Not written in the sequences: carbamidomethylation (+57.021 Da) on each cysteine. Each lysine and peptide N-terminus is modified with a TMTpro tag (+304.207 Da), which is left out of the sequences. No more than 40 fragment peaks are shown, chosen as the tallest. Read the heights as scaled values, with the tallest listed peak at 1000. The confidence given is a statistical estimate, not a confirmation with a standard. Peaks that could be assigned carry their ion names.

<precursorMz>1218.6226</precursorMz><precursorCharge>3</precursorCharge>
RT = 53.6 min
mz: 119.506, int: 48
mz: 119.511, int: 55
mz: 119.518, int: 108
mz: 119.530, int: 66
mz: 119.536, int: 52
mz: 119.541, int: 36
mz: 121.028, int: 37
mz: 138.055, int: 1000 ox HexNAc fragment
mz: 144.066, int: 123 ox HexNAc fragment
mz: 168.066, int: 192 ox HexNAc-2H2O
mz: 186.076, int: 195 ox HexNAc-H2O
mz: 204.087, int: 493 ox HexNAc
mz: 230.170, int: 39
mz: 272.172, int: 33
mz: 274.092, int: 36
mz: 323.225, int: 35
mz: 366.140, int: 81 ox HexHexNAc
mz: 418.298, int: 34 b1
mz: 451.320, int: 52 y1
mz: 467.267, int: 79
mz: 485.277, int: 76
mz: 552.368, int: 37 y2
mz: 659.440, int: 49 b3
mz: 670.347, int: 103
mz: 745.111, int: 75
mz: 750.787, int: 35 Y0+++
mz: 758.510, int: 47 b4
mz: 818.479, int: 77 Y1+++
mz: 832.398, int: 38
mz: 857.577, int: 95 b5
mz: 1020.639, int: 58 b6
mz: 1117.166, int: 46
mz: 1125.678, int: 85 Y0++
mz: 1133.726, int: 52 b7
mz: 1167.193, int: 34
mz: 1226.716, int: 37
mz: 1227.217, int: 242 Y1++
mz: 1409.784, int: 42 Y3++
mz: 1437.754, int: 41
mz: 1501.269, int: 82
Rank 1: LLQVVYLHSNNITK plus an N-glycan near 1404 Da; its composition is open (prob. 0.90)

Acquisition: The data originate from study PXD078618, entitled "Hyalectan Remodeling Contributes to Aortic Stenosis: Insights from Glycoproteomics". The material is from Homo sapiens. Conditions of this sample: material: aortic valve leaflet; extract: guanidine HCl extract, glycopeptide enriched (HILIC-Z); multiplexed groups: control valve, noncalcified and calcified regions of diseased valve, pooled reference. For digestion, trypsin was used. Precursors were fragmented using HCD; instrument: Orbitrap Ascend.